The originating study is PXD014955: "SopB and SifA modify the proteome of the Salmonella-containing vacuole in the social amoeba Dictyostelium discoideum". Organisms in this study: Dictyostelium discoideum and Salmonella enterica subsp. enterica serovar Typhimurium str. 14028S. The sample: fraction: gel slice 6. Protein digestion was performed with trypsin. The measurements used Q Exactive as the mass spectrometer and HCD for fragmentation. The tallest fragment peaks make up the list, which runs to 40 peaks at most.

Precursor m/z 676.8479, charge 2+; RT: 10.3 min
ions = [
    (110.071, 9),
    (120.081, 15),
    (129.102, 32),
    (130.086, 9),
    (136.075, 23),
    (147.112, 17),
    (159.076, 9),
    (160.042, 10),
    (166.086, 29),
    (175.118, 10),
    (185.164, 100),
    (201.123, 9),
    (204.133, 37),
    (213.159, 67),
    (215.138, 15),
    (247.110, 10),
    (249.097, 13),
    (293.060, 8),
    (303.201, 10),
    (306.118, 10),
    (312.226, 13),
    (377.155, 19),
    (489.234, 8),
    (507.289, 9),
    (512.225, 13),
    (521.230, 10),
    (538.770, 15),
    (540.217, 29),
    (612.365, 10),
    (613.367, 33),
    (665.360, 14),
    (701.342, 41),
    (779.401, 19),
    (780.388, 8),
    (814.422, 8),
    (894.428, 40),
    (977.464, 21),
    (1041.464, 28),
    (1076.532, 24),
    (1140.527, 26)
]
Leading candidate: no peptide assigned
Precursor neutral mass: 1351.681 Da